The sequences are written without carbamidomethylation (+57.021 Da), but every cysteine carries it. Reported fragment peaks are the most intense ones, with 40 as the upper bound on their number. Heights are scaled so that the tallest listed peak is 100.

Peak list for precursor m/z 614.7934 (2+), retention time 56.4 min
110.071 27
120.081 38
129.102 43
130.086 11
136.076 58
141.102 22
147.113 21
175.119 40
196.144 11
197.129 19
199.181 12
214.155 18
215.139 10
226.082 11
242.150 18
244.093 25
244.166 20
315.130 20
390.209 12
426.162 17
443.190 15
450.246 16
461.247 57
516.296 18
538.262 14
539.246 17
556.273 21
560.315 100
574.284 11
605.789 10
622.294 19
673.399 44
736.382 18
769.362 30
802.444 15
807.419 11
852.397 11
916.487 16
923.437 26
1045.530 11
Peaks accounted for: 175.119 y(1), 120.081 F immonium, 769.362 y(6), 923.437 y(8)-CH4SO, 622.294 y(5), 242.150 b(2), 214.155 a(2), 450.246 y(3), 852.397 y(7)-CH4SO, 605.789 parent-H2O(2+)
Putative peptide: QLAM[Oxidation]FGDFQR [very high, 99%]
PTMs: oxidation on M4
Molecular formula: C54H81N15O16S
Calculated monoisotopic mass: 1227.5706 Da
Bonds covered: 5 of 9
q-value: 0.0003
Precursor neutral mass: 1227.572 Da
Stretches of unproven order: Q1-L2, A3-M4, G6-D7, F8-Q9

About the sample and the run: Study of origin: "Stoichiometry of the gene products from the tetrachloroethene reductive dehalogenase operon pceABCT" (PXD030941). This one is from Dehalobacter restrictus. The peptides result from digestion with trypsin. MS2 spectra: HCD, acquired on Orbitrap Exploris 480.